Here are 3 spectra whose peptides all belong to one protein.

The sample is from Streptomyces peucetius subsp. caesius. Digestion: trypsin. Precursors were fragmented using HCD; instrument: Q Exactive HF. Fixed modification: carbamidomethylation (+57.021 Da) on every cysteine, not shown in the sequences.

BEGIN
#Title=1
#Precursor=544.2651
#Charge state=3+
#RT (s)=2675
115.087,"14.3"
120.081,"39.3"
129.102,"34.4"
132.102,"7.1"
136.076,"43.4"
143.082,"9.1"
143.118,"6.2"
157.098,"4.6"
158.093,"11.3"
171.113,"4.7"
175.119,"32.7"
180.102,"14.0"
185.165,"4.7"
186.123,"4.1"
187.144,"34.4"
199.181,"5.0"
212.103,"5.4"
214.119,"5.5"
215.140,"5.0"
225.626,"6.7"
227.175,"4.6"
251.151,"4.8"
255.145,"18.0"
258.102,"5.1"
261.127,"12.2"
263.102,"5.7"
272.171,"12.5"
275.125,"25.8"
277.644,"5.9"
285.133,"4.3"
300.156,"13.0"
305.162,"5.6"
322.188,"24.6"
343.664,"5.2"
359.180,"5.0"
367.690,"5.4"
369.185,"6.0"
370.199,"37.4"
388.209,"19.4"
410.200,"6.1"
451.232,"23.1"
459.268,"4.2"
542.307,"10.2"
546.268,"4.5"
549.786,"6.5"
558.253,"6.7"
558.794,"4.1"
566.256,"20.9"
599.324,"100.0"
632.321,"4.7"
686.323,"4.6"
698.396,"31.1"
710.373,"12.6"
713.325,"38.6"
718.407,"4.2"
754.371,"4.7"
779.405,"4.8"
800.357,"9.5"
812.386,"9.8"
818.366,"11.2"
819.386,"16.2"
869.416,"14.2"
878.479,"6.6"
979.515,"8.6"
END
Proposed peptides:
* HHLPNYGVFDEFR | very high
Fragment matches: 120.081: immonium F | 129.102: internal GV-CO | 136.076: immonium Y | 157.098: internal GV | 158.093: y1-NH3 | 175.119: y1 | 212.103: internal PN | 251.151: internal HL | 263.102: internal FD | 275.125: b2 | 300.156: b5^2 | 305.162: y2-NH3 | 322.188: y2 | 370.199: b3-H2O | 388.209: b3 | 410.200: b7^2 | 451.232: y3 | 566.256: y4 | 713.325: y5 | 812.386: y6 | 819.386: b7 | 869.416: y7
Likely interfering peptide: LM(ox)LGDGTNIVGGVNPR (3+, m/z 543.62): 261.127: b2 | 272.171: y2 | 542.307: y5 | 599.324: y6 | 698.396: y7 | 818.366: b8

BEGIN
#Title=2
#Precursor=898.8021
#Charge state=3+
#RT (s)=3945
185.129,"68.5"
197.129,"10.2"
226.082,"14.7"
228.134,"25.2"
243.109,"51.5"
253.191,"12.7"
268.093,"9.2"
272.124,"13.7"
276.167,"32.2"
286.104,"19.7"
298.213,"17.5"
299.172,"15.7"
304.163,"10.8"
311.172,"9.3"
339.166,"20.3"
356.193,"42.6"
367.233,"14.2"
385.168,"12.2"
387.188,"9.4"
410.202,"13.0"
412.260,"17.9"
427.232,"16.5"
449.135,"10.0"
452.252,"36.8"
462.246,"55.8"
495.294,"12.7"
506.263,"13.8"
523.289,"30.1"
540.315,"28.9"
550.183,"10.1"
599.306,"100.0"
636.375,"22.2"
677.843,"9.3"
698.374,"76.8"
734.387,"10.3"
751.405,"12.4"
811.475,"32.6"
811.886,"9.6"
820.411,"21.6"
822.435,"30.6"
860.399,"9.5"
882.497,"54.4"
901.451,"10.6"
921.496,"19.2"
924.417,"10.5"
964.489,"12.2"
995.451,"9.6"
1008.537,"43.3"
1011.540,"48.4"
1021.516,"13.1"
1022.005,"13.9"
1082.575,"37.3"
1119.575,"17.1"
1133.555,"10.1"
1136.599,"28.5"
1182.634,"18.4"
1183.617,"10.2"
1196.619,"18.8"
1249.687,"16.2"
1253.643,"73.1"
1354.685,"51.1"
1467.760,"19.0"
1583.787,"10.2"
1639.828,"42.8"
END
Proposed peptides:
* LALNQIDSTVGDLTGNAEAIVHWTR | very high
Fragment matches: 185.129: b2 | 228.134: internal LN | 243.109: internal NQ | 272.124: internal VGD | 276.167: y2 | 298.213: b3 | 299.172: internal ALN | 356.193: internal LNQ | 387.188: internal GDLT | 412.260: b4 | 427.232: internal ALNQ | 462.246: y3 | 523.289: b5-NH3 | 540.315: b5 | 599.306: y4 | 636.375: b6-NH3 | 677.843: y12^2 | 698.374: y5 | 734.387: y13^2 | 751.405: b7-NH3 | 820.411: y15^2 | 882.497: y7 | 1011.540: y8 | 1082.575: y9 | 1133.555: y21-NH3^2 | 1196.619: y10 | 1253.643: y11 | 1354.685: y12 | 1467.760: y13 | 1639.828: y15

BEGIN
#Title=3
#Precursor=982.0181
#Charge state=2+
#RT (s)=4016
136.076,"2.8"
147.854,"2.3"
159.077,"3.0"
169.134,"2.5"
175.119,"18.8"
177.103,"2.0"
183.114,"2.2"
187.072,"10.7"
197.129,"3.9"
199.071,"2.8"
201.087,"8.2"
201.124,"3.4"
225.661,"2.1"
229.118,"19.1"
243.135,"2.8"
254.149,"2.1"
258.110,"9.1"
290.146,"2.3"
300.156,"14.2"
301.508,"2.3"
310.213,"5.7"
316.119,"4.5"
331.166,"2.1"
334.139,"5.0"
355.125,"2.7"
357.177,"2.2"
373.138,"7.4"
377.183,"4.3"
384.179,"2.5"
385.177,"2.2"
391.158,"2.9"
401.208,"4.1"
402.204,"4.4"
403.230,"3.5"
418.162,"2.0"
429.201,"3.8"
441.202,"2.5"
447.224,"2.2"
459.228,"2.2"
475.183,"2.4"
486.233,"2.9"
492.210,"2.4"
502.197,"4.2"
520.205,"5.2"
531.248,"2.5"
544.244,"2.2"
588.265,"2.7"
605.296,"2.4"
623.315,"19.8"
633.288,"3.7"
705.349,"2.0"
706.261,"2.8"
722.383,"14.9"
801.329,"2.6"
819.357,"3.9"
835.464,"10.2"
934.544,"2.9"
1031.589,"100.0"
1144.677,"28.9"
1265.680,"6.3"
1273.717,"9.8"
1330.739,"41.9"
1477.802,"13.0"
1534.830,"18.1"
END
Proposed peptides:
* LDAEGFGELPVIVGYLDR | very high
Fragment matches: 136.076: immonium Y | 159.077: internal DA-CO | 169.134: internal PV-CO | 175.119: y1 | 187.072: internal DA | 197.129: internal PV | 201.087: internal AE | 201.124: a2 | 229.118: b2 | 243.135: internal EL | 258.110: internal AEG | 290.146: y2 | 300.156: b3 | 310.213: internal LPV | 334.139: internal EGF | 373.138: internal DAEG | 403.230: y3 | 429.201: b4 | 447.224: internal FGEL | 605.296: a6 | 623.315: y5 | 633.288: b6 | 722.383: y6 | 819.357: b8 | 835.464: y7 | 934.544: y8 | 1031.589: y9 | 1144.677: y10 | 1273.717: y11 | 1330.739: y12 | 1477.802: y13 | 1534.830: y14

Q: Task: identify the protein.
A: Glutamine-dependent NAD(+) synthetase (nadE, A0ABY6I461).

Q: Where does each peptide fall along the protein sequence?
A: LALNQIDSTVGDLTGNAEAIVHWTR (6-30), LDAEGFGELPVIVGYLDR (76-93), HHLPNYGVFDEFR (127-139).

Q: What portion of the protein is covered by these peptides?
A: In residues: 56 of 588, or 10%.